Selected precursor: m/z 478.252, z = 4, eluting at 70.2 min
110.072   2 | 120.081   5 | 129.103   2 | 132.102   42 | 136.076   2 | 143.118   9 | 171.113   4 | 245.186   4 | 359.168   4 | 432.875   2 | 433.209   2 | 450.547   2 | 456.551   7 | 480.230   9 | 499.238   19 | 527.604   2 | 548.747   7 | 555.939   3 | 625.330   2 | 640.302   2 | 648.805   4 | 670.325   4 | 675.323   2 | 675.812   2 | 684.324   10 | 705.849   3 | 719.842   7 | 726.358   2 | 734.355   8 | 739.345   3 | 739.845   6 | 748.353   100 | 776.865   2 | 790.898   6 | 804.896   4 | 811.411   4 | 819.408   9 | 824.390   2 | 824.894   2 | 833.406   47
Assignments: {"110.072": "H immonium", "132.102": "y1", "143.118": "internal GI-CO", "171.113": "internal GI", "245.186": "y2", "359.168": "b3", "432.875": "b12^3", "433.209": "b12^3 iso1", "456.551": "b13^3", "480.230": "b14^3", "499.238": "b15^3", "548.747": "b10^2", "555.939": "b17^3", "648.805": "b12^2", "675.323": "b13-H2O^2", "675.812": "b13-NH3^2", "684.324": "b13^2", "719.842": "b14^2", "739.345": "b15-H2O^2", "739.845": "b15-NH3^2", "748.353": "b15^2", "804.896": "b16^2", "824.894": "b17-NH3^2", "833.406": "b17^2"}
Interpretation: SRDSQGHGRDLSAAGIGLL
Probability correct: 0.99
Other candidates: -
Modified residues: none
Chemical formula: C78H132N28O28
Calculated mass: 1908.9766 Da
Cleavages seen: 9 of 18
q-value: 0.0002
Protein match: Matrin-3 (MATR3, P43243)
Residues: 11-29
Residues whose order the peaks leave open: S1-D3, S4-D10, L11-S12

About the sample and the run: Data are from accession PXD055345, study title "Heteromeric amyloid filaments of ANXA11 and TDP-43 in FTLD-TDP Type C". The sample derives from Homo sapiens. Protein cleavage by chymotrypsin. Which instrument and fragmentation? Q Exactive Plus and HCD.